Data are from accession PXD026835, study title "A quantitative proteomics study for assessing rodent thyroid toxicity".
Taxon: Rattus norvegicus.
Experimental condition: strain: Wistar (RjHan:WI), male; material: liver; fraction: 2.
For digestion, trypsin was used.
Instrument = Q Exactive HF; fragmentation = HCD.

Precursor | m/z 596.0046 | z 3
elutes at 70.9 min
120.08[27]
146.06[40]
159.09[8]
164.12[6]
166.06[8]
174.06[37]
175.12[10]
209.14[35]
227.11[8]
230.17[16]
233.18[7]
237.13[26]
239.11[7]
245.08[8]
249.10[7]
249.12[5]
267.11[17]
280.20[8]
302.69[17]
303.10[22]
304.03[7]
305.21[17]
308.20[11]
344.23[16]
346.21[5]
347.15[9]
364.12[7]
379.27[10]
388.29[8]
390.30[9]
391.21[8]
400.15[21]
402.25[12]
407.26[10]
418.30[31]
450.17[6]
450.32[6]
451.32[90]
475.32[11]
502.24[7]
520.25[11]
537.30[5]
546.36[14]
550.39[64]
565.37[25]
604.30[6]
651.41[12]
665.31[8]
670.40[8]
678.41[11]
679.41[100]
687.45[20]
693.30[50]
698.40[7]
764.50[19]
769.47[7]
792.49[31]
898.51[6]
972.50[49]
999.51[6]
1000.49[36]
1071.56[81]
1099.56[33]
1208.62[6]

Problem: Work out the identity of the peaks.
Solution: 451.32 y1 | 550.39 y2 | 687.45 y3 | 344.23 y3++ | 174.06 b1 | 303.10 b2 | 450.17 b3 | 693.30 b5 | 347.15 b5++ | 1000.49 b8 | 1099.56 b9 | 146.06 a1 | 665.31 a5 | 972.50 a8 | 1071.56 a9 | 308.20 int(PPL) | 391.21 int(FSR) | 407.26 int(PPLV) | 520.25 int(EFSR) | 120.08 imm F | 305.21 tag ion

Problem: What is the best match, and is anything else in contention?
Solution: (+42.01)-MEFSRPPLVHVK(+304.21)
Estimated confidence: 0.99
Other possibilities: none close

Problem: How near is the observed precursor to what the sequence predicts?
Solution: That is an error of -0.7 ppm, since the calculated m/z is 596.0050.

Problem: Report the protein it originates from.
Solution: Sulfotransferase 1A1 (Sult1a1, P17988), residues 1 to 12.

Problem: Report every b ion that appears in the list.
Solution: b1, b2, b3, b5, b8 and b9.

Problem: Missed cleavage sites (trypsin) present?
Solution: The peptide contains none.